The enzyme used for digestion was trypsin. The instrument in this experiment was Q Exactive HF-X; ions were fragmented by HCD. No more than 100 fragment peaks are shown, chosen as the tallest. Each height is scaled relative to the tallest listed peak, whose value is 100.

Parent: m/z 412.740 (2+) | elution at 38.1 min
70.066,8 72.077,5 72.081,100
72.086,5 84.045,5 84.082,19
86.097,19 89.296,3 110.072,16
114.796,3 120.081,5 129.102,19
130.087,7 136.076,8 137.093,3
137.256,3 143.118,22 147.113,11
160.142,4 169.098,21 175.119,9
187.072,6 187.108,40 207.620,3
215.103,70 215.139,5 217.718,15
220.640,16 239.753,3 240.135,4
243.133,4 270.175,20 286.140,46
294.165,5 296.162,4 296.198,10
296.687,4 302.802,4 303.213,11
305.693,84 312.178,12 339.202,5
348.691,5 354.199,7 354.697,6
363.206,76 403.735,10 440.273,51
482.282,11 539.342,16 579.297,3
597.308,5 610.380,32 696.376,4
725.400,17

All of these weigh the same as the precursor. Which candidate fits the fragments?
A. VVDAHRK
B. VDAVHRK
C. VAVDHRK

It's B: VDAVHRK.

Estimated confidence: high
Explained peaks: {"y1+": 147.113, "y2+": 303.213, "y3+": 440.273, "y4+": 539.342, "y4++": 270.175, "y5+": 610.380, "y5++": 305.693, "y6+": 725.400, "y6++": 363.206, "b2+": 215.103, "b3+": 286.140, "y1-H2O+": 129.102, "y1-NH3+": 130.087, "y6-H2O++": 354.199, "y6-NH3++": 354.697, "a2+": 187.108, "parent-H2O++": 403.735, "internal-DA": 187.072, "internal-HR": 294.165, "imm(V)": 72.081, "imm(K-NH3)": 84.082, "imm(H)": 110.072}